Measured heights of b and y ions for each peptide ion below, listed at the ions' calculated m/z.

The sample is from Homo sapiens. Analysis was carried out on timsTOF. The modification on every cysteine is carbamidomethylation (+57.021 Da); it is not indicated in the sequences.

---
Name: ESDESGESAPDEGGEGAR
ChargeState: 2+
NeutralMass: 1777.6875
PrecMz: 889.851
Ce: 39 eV
mz: [332.109, 461.151, 546.263, 548.183, 675.306, 734.247, 790.333, 887.385, 892.317, 958.422, 1045.454, 1174.497, 1231.519]
RelativeIntensity: [574, 565, 339, 739, 1000, 487, 400, 765, 383, 287, 617, 278, 78]
assignment: ["b3", "b4", "y6", "b5", "y7", "b7", "y8", "y9", "b9", "y10", "y11", "y12", "y13"]

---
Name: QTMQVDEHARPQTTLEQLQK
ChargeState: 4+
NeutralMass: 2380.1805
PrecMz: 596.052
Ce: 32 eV
mz: [361.154, 516.314, 593.327, 598.777, 645.357, 647.304, 703.308, 706.896, 758.441, 775.426, 897.461, 946.995, 1011.024, 1076.544]
RelativeIntensity: [892, 471, 814, 902, 177, 539, 647, 1000, 500, 255, 480, 490, 627, 216]
assignment: ["b3", "y4", "y10^2", "b10^2", "y5", "b11^2", "b6", "y12^2", "y6", "y13^2", "y15^2", "y16^2", "y17^2", "y18^2"]

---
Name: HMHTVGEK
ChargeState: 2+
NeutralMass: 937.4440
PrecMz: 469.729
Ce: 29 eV
mz: [333.177, 432.245, 507.213, 533.293, 663.303, 670.352, 792.346, 801.392]
RelativeIntensity: [490, 1000, 443, 295, 423, 631, 665, 389]
assignment: ["y3", "y4", "b4", "y5", "b6", "y6", "b7", "y7"]

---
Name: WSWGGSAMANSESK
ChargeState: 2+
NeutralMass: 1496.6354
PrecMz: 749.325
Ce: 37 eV
mz: [274.119, 450.219, 517.219, 564.262, 635.299, 766.340, 837.377, 981.431, 1038.452, 1224.531, 1264.505, 1311.563]
RelativeIntensity: [569, 708, 821, 415, 463, 203, 1000, 545, 455, 602, 325, 236]
assignment: ["b2", "y4", "b4", "y5", "y6", "y7", "y8", "y10", "y11", "y12", "b12", "y13"]

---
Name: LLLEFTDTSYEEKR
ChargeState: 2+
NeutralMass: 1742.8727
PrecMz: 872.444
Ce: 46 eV
mz: [227.175, 340.259, 432.257, 469.302, 561.299, 616.370, 717.418, 724.362, 811.394, 832.445, 912.442, 1020.525, 1027.469, 1128.517, 1275.585, 1404.628, 1517.712]
RelativeIntensity: [235, 1000, 389, 346, 123, 556, 321, 901, 821, 370, 315, 475, 599, 605, 370, 340, 352]
assignment: ["b2", "b3", "y3", "b4", "y4", "b5", "b6", "y5", "y6", "b7", "y7", "b9", "y8", "y9", "y10", "y11", "y12"]

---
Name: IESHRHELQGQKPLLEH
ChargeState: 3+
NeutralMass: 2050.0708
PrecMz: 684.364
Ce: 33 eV
mz: [398.203, 511.287, 565.789, 736.435, 827.445, 883.987, 904.979, 948.508]
RelativeIntensity: [713, 861, 852, 505, 1000, 911, 604, 703]
assignment: ["y3", "y4", "b9^2", "y6", "b14^2", "b15^2", "y15^2", "b16^2"]

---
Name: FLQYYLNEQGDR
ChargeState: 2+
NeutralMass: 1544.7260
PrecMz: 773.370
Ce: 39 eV
mz: [261.160, 347.167, 389.218, 475.226, 552.282, 604.269, 715.345, 718.311, 831.396, 994.459, 1157.522, 1285.581]
RelativeIntensity: [565, 421, 738, 559, 255, 621, 193, 1000, 331, 435, 414, 193]
assignment: ["b2", "y3", "b3", "y4", "b4", "y5", "b5", "y6", "y7", "y8", "y9", "y10"]

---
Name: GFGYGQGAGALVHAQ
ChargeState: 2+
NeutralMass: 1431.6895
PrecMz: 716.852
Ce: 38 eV
mz: [262.119, 355.172, 425.182, 454.241, 482.203, 567.325, 610.262, 638.362, 667.283, 695.383, 766.421, 823.442, 951.501, 979.463, 1008.522, 1215.591, 1228.607]
RelativeIntensity: [144, 529, 186, 241, 105, 291, 136, 358, 142, 418, 130, 1000, 203, 59, 347, 46, 103]
assignment: ["b3", "y3", "b4", "y4", "b5", "y5", "b6", "y6", "b7", "y7", "y8", "y9", "y10", "b11", "y11", "b13", "y13"]

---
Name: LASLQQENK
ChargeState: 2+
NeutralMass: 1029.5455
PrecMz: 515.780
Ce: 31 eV
mz: [185.128, 261.156, 272.160, 390.198, 513.303, 518.257, 646.315, 759.400, 846.432, 917.469]
RelativeIntensity: [253, 132, 78, 263, 224, 359, 986, 167, 1000, 637]
assignment: ["b2", "y2", "b3", "y3", "b5", "y4", "y5", "y6", "y7", "y8"]

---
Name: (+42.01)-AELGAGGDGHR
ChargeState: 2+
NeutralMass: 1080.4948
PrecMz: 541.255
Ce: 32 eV
mz: [243.098, 356.182, 369.199, 413.203, 541.262, 598.269, 598.283, 669.306, 726.328, 839.412, 907.390]
RelativeIntensity: [375, 193, 137, 228, 249, 898, 445, 303, 1000, 239, 126]
assignment: ["b2", "b3", "y3", "b4", "b6", "y6", "b7", "y7", "y8", "y9", "b10"]

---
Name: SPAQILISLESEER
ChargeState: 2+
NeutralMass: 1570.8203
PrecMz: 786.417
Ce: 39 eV
mz: [256.129, 304.162, 384.188, 497.272, 520.236, 610.356, 649.279, 723.440, 762.363, 810.472, 849.395, 962.479, 1075.563, 1188.647, 1387.743]
RelativeIntensity: [806, 481, 674, 1000, 465, 806, 612, 457, 729, 411, 426, 837, 419, 434, 85]
assignment: ["b3", "y2", "b4", "b5", "y4", "b6", "y5", "b7", "y6", "b8", "y7", "y8", "y9", "y10", "y12"]

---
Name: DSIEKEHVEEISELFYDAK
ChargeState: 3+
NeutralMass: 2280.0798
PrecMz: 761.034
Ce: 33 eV
mz: [218.150, 316.150, 333.177, 378.700, 420.198, 445.193, 469.733, 496.240, 534.254, 543.279, 573.288, 598.775, 607.801, 643.309, 655.317, 672.322, 698.833, 702.330, 721.856, 756.393, 763.354, 790.386, 819.896, 839.389, 854.907, 885.435, 893.431, 918.954, 938.458, 972.467, 974.962, 983.476, 1032.476, 1040.018, 1067.500, 1067.994, 1085.551, 1196.543, 1214.594, 1343.637, 1442.705, 1579.764]
RelativeIntensity: [284, 218, 315, 268, 413, 139, 328, 183, 413, 401, 331, 956, 303, 458, 1000, 189, 968, 95, 265, 650, 290, 246, 233, 501, 246, 85, 196, 297, 57, 719, 353, 148, 227, 309, 196, 205, 98, 151, 136, 161, 170, 91]
assignment: ["y2", "b3", "y3", "y6^2", "b7^2", "b4", "b8^2", "y4", "b9^2", "y9^2", "b5", "b10^2", "y10^2", "y5", "b11^2", "y11^2", "b12^2", "b6", "y12^2", "y6", "b13^2", "y13^2", "b14^2", "b7", "y14^2", "y7", "b15^2", "y15^2", "b8", "y8", "b16^2", "y16^2", "b17^2", "y17^2", "b9", "b18^2", "y9", "b10", "y10", "y11", "y12", "y13"]

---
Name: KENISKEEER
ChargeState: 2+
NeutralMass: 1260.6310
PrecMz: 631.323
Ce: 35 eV
mz: [304.162, 372.188, 433.204, 485.272, 562.247, 777.374, 829.441, 890.458, 958.484, 1004.501, 1133.543]
RelativeIntensity: [929, 440, 643, 964, 845, 964, 488, 762, 810, 274, 1000]
assignment: ["y2", "b3", "y3", "b4", "y4", "y6", "b7", "y7", "b8", "y8", "y9"]

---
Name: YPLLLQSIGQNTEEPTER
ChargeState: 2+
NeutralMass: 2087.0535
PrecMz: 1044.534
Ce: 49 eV
mz: [374.207, 487.292, 502.262, 600.376, 631.305, 728.434, 760.347, 815.466, 861.395, 928.550, 975.438, 1160.518, 1273.602, 1360.634, 1488.693, 1601.777]
RelativeIntensity: [1000, 462, 500, 679, 943, 500, 425, 85, 745, 821, 330, 481, 585, 85, 736, 481]
assignment: ["b3", "b4", "y4", "b5", "y5", "b6", "y6", "b7", "y7", "b8", "y8", "y10", "y11", "y12", "y13", "y14"]